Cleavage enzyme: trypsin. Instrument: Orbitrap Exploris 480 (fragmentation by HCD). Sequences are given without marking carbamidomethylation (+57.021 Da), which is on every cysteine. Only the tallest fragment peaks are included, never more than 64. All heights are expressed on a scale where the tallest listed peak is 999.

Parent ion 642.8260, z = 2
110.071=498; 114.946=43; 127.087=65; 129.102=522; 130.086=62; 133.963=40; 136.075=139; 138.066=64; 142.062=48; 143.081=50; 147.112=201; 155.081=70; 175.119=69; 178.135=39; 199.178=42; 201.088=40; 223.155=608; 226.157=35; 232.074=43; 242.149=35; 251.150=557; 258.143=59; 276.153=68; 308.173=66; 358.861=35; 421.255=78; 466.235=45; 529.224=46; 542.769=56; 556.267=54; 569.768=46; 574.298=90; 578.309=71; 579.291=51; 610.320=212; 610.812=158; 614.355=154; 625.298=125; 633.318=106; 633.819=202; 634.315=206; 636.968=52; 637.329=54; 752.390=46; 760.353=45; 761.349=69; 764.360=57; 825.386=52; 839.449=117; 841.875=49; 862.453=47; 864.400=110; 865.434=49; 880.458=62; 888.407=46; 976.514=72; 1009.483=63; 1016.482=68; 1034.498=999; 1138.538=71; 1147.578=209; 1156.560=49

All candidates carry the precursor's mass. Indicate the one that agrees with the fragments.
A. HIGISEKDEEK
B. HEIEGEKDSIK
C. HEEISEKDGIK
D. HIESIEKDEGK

Answer: A, HIGISEKDEEK.

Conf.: very strong, 99%
Annotation: 110.071: Imm-H, 129.102: y1-H2O, 130.086: y1-NH3, 147.112: y1, 223.155: a2, 251.150: b2, 258.143: y2-H2O, 276.153: y2, 308.173: b3, 421.255: b4, 569.768: b10++, 574.298: y10++, 633.819: p-H2O++, 634.315: p-NH3++, 637.329: b6, 862.453: b8-H2O, 864.400: y7, 880.458: b8, 1009.483: b9, 1016.482: y9-H2O, 1034.498: y9, 1138.538: b10, 1147.578: y10